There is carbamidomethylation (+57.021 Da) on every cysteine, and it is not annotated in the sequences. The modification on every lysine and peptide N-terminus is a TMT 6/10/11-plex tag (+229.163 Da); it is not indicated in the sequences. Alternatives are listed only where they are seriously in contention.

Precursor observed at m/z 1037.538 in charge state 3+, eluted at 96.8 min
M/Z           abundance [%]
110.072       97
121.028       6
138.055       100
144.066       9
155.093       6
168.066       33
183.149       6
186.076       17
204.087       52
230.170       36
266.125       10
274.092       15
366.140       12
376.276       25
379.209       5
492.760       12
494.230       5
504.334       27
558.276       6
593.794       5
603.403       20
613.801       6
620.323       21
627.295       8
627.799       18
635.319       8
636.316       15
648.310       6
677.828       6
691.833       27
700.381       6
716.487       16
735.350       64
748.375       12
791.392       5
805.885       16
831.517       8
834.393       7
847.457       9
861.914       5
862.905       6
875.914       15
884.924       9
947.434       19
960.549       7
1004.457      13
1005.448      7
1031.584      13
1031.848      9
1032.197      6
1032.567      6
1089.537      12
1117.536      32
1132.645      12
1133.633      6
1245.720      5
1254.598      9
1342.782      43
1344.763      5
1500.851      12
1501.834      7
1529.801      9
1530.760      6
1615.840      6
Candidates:
- FQDDPDGLHQLDGTPLTAEDIVQK, 0.99
Modifications: only the fixed ones; Share of listed intensity explained: 60%; Cleavages seen: 20 of 23; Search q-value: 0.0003; Measured neutral mass: 3109.592 Da
Peak annotations: 110.072 [H immonium], 230.170 [cleaved tag], 266.125 [int(HQ)], 376.276 [y1], 379.209 [int(LHQ)], 504.334 [y2], 603.403 [y3], 620.323 [b3], 627.295 [int(PLTAED)], 627.799 [b9 2+], 648.310 [int(PDGLHQ)], 691.833 [b10 2+], 716.487 [y4], 735.350 [b4], 748.375 [b11 2+], 805.885 [b12 2+], 831.517 [y5], 834.393 [b13 2+], 875.914 [b14-H2O 2+], 884.924 [b14 2+], 947.434 [b6], 960.549 [y6], 1004.457 [b7], 1031.584 [y7], 1089.537 [a8], 1117.536 [b8], 1132.645 [y8], 1245.720 [y9], 1254.598 [b9], 1342.782 [y10], 1500.851 [y12]

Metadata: The sample derives from Canis lupus familiaris. Cerebrospinal fluid proteomes of healthy dogs, dogs with idiopathic epilepsy with or without antiepileptic medication, and dogs with seizures due to structural brain abnormalities were compared. Individual samples were TMT-labelled and multiplexed with a pooled internal standard. Proteolytic enzyme: trypsin. Run on Q Exactive Plus.